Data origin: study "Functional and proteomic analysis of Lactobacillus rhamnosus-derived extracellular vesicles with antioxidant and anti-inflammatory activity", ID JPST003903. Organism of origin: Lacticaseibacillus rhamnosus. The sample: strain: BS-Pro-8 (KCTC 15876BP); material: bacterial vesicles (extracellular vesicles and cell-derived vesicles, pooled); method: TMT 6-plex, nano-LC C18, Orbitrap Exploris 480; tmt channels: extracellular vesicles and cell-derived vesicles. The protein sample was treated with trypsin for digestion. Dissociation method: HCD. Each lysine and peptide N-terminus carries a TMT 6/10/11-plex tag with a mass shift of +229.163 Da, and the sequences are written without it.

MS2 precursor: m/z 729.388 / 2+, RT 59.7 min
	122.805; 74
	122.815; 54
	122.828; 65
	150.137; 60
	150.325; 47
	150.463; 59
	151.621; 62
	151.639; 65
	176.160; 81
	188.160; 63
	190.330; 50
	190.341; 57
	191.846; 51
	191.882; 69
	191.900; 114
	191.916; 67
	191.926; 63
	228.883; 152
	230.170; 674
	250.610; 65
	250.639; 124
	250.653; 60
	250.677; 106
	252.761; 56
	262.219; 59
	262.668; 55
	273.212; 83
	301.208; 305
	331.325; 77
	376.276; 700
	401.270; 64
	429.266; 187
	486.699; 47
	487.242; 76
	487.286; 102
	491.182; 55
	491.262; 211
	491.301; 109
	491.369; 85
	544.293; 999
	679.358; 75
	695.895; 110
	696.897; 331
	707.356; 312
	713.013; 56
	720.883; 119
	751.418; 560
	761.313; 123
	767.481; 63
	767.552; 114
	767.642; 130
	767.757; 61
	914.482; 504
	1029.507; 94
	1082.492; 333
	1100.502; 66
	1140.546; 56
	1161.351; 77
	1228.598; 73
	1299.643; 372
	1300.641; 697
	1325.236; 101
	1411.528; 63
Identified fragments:
* 376.276 = y1 +K
* 491.301 = y2 +D
* 751.418 = y4 +PY
* 914.482 = y5 +Y
* 1029.507 = y6 +D
* 301.208 = b1 +A
* 429.266 = b2 +Q
* 544.293 = b3 +D
* 707.356 = b4 +Y
* 1082.492 = b7 +PYD
* 1140.546 = y7-NH3
* 273.212 = a1
* 401.270 = a2
* 679.358 = a4
* 230.170 = cleaved tag
Likeliest peptide: AQDYPYDK
Confidence: almost certain, 99%
Mods: only the fixed ones
Elemental formula: C61[13C]8H102N12[15N]2O20
Monoisotopic mass: 1456.7604 Da
Observed mass: 1456.761 Da
Residues the ladder does not order: P5-Y6